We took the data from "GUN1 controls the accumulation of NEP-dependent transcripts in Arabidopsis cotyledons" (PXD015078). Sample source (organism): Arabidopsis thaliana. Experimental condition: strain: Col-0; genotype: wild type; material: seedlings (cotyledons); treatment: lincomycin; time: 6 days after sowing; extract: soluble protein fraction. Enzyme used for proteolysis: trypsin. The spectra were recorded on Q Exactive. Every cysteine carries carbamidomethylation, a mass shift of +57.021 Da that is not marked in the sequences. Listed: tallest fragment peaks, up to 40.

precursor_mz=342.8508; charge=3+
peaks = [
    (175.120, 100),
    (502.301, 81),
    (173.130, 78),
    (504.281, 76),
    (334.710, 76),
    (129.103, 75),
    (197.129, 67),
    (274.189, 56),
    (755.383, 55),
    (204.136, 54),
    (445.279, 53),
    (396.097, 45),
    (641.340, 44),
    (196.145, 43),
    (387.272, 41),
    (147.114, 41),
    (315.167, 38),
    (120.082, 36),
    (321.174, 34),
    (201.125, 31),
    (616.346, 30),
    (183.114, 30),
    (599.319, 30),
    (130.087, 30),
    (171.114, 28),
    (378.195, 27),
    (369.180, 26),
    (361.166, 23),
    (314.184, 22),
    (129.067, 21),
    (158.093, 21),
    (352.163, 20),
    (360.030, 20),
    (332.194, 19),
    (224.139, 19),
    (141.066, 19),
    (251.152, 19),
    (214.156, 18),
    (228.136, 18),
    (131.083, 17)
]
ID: ASINHSLER [99%]
Precursor error: +5.0 ppm | Matched intensity: 29% | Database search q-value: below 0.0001
Fragment ions: 175.12 is y1, 504.28 is y4, 641.34 is y5, 321.17 is y5 2+, 755.38 is y6, 378.20 is y6 2+, 158.09 is y1-NH3, 141.07 is b2-H2O, 369.18 is b4-NH3, 131.08 is a2, 315.17 is SIN internal